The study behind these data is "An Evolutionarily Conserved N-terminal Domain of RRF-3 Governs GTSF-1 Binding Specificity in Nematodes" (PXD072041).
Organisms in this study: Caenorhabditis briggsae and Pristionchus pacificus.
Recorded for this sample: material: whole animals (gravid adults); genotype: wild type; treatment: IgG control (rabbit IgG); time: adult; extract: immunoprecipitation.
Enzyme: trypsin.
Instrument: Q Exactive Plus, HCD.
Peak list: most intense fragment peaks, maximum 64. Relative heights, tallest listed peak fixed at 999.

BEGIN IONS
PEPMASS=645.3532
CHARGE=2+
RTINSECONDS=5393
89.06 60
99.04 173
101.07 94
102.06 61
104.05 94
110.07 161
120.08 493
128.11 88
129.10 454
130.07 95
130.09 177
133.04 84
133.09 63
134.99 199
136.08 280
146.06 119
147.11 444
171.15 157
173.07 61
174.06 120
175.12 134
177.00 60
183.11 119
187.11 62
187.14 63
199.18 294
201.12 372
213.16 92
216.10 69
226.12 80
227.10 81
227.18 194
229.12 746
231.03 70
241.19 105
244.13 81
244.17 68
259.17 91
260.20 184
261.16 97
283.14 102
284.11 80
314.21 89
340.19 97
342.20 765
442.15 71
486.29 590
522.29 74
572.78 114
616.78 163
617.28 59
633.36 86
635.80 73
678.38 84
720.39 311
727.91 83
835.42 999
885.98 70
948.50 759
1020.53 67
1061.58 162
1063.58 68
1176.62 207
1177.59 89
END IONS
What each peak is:
  102.06 immonium E
  120.08 immonium F
  129.10 y1-H2O+
  130.09 y1-NH3+
  147.11 y1+
  199.18 int IL-CO
  201.12 a2+
  227.10 int PE
  227.18 int IL
  229.12 b2+
  260.20 y2+
  314.21 a3+
  340.19 int PEL
  342.20 b3+
  486.29 y4+
  522.29 y9-H2O++
  633.36 y5+
  720.39 y6+
  835.42 y7+
  948.50 y8+
  1061.58 y9+
  1176.62 y10+
Possible identities: {"LDILDSFPELK": "99%"}
Molecular formula: C60H96N12O19
Calculated mass: 1288.6915 Da
Precursor mass error: +0.3 ppm
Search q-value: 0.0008
Order taken from the database: P8-E9